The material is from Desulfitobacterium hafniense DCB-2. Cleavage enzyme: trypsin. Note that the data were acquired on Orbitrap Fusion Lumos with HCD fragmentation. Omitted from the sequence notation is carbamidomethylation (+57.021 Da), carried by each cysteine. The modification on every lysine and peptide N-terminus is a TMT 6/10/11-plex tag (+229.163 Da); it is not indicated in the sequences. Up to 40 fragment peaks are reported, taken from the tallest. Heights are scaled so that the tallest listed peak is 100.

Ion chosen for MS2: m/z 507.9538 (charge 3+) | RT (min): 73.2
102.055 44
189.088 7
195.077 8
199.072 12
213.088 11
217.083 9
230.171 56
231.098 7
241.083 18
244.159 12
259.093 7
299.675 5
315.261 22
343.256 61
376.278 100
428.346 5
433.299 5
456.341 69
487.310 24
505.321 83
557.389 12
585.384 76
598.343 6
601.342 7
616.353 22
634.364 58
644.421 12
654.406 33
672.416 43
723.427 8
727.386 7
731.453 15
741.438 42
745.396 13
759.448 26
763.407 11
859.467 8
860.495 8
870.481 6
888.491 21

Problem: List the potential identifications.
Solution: ILESSEEEK
Confidence: 0.99

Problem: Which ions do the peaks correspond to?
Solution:
ion	m/z
y1	376.278
y2	505.321
y3	634.364
y4	763.407
b1	343.256
b2	456.341
b3	585.384
b4	672.416
b5	759.448
b6	888.491
y2-H2O	487.310
y2-H2O(2+)	244.159
y3-H2O	616.353
y4-H2O	745.396
b4-H2O	654.406
b5-H2O	741.438
b6-H2O	870.481
a1	315.261
a2	428.346
a3	557.389
a4	644.421
a5	731.453
a6	860.495
ES-CO internal	189.088
ES-H2O internal	199.072
ES internal	217.083
EE-CO internal	231.098
EE-H2O internal	241.083
EE internal	259.093
E immonium	102.055
intact tag	230.171

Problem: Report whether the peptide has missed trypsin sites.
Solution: None.

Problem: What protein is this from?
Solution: Prokaryotic membrane lipoprotein lipid attachment site profile (Dhaf_2969, B8FYR9), residues 93 to 101.

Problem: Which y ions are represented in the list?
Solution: y1, y2, y3 and y4.